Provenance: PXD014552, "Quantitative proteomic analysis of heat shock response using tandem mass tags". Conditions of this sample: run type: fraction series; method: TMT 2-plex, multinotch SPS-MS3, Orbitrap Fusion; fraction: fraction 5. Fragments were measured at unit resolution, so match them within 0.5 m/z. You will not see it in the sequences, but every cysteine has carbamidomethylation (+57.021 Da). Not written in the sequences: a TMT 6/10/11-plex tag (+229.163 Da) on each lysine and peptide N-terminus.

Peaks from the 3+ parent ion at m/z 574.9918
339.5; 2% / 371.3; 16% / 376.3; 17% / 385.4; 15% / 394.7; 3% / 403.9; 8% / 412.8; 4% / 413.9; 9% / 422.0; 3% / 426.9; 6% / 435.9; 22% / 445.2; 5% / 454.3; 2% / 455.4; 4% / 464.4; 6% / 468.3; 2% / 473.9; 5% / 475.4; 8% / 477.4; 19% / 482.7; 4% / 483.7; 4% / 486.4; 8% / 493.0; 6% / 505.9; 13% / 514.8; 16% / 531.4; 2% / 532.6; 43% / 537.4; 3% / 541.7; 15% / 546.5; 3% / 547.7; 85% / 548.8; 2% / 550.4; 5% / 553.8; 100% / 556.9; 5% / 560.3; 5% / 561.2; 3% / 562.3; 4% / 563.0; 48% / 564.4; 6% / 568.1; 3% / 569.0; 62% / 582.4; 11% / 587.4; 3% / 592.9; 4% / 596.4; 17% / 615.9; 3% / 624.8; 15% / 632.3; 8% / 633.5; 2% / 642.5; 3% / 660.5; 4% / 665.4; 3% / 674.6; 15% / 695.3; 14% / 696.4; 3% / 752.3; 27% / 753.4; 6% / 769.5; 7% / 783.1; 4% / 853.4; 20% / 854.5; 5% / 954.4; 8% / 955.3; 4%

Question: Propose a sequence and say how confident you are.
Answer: AIM[Oxidation]AHTTGYGVK
Est. probability: 0.99
Next best: none close

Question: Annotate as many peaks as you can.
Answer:
376.3 y1
475.4 y2
532.6 y3
695.3 y4
752.3 y5
853.4 y6
954.4 y7
632.3 b4
769.5 b5
385.4 b5 2+
435.9 b6 2+
486.4 b7 2+
514.8 b8 2+
596.4 b9 2+
624.8 b10 2+
674.6 b11 2+
505.9 b8-H2O 2+
477.4 b7-H2O 2+ or y7 2+
569.0 precursor-H2O 3+
696.4 y4 iso1
753.4 y5 iso1
854.5 y6 iso1
955.3 y7 iso1

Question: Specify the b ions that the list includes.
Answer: b4, b5, b6, b7, b8, b9, b10 and b11.